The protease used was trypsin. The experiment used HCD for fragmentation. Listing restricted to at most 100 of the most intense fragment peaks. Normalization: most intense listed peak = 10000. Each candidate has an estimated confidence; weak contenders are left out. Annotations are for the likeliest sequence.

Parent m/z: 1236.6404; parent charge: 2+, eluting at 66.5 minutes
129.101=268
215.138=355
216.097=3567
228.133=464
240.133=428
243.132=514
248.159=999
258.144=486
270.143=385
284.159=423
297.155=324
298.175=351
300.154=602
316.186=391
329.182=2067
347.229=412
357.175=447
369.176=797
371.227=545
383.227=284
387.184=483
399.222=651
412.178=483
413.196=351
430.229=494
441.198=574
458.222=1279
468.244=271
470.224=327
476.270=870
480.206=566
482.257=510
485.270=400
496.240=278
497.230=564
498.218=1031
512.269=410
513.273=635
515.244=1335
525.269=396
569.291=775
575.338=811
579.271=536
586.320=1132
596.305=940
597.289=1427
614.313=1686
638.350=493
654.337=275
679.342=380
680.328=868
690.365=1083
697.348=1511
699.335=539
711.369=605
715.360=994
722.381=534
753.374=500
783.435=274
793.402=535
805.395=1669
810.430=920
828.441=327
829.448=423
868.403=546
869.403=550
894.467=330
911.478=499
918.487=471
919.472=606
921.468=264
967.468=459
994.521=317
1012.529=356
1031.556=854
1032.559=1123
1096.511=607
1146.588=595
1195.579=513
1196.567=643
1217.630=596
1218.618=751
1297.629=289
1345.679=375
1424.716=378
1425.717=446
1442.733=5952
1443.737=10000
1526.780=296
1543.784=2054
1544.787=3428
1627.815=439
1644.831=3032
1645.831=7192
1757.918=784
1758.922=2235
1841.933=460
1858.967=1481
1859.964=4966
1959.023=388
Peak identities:
ion	m/z
y2	248.159
y3	347.229
y4	476.270
y5	575.338
y6	690.365
y7	805.395
y8	918.487
y9	1031.556
y10	1146.588
y11	1217.630
y12	1345.679
y13	1442.733
y14	1543.784
y15	1644.831
y16	1757.918
y17	1858.967
b2	216.097
b3	329.182
b4	458.222
b5	515.244
b6	614.313
b7	715.360
b8	828.441
y1-H2O	129.101
y13-NH3	1425.717
y15-NH3	1627.815
y17-NH3	1841.933
y17-NH3^2	921.468
b4-NH3	441.198
b5-H2O	497.230
b5-NH3	498.218
b6-H2O	596.305
b6-NH3	597.289
b7-H2O	697.348
b8-H2O	810.430
b9-H2O	911.478
b10-H2O	1012.529
a4	430.229
a6	586.320
TI internal	215.138
NL internal	228.133
GVT-H2O internal	240.133
LE internal	243.132
GVT internal	258.144
PQA internal	297.155
TIT-H2O internal	298.175
LEG internal	300.154
TIT internal	316.186
NLE internal	357.175
GVTI internal	371.227
EGVT internal	387.184
LEGV internal	399.222
PQADL internal	525.269
PQADLI internal	638.350
y13 isotope	1443.737
y14 isotope	1544.787
Best hit: TNLEGVTITTPQADLIDDVEVTK - 0.99
Precursor error: +0.8 ppm
Bonds covered: 20 of 22
Observed mass: 2471.266 Da